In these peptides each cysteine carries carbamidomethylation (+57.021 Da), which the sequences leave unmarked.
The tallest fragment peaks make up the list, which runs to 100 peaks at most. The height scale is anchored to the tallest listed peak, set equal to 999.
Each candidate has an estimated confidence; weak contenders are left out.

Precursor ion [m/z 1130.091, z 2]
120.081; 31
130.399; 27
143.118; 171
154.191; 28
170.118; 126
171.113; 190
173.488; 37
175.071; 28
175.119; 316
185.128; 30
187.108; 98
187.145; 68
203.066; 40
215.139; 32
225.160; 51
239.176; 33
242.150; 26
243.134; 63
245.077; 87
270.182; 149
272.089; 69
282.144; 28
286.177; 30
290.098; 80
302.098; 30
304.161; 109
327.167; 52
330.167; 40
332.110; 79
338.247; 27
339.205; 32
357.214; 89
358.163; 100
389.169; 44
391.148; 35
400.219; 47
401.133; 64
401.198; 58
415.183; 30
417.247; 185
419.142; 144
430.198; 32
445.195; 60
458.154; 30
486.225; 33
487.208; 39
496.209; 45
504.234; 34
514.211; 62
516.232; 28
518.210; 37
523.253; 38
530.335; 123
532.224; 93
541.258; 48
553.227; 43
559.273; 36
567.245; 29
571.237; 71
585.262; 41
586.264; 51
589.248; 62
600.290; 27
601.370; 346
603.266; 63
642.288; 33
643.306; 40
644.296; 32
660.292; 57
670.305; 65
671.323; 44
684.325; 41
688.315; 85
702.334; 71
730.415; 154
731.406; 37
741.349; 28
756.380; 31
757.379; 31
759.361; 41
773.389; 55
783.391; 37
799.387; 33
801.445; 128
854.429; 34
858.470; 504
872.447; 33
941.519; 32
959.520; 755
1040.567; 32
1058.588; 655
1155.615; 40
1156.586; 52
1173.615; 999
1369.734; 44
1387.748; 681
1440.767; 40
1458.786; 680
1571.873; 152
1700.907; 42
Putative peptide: GLVSSDELAK[hydroxyisobutyryl]DVTGAEALLER
Match probability: 90%
Modifications: hydroxyisobutyrylation on K10 | Molecular formula: C96H163N25O37 | Monoisotopic mass: 2258.1642 Da | Explained intensity: 79% | Backbone bonds with an ion: 18 of 20 | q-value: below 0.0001 | Protein: Spectrin alpha chain, non-erythrocytic 1 (Sptan1, P16546) | Protein positions: 1360-1380 | Protein's organism: Mus musculus | Neutral mass: 2258.167 Da | Residues the ladder does not order: G1-L2, S5-D6
Marked peaks: 1173.615 (y11), 959.520 (y9), 1387.748 (y12), 1458.786 (y13), 1058.588 (y10), 858.470 (y8), 601.370 (y5), 175.119 (y1), 171.113 (b2), 417.247 (y3), 143.118 (a2), 730.415 (y6), 1571.873 (y14), 270.182 (b3), 419.142 (int. SSDE), 801.445 (y7), 530.335 (y4), 304.161 (y2), 358.163 (int. DEL), 187.108 (int. VS), 357.214 (b4), 245.077 (int. DE), 688.315 (b7), 290.098 (int. SSD), 332.110 (int. SDE), 272.089 (int. SSD-18), 670.305 (b7-18), 243.134 (int. EL), 445.195 (int. SDEL), 1156.586 (y11-17), 541.258 (b6-18), 400.219 (y3-17), 389.169 (int. VSSD), 1369.734 (y12-18), 1700.907 (y15), 330.167 (int. K[hydroxyisobutyryl]D), 1440.767 (y13-18), 1155.615 (y11-18), 203.066 (int. SD), 783.391 (b8-18), 559.273 (b6), 854.429 (b9-18), 872.447 (b9), 1040.567 (y10-18), 339.205 (b4-18), 215.139 (int. EL-28), 756.380 (b15-18^2), 286.177 (int. AK[hydroxyisobutyryl]), 185.128 (int. LA), 175.071 (int. SS)

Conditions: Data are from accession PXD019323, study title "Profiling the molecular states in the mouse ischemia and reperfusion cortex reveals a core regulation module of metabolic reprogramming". This one is from Mus musculus. The proteins underwent trypsin digestion. The instrument in this experiment was Q Exactive Plus; ions were fragmented by HCD.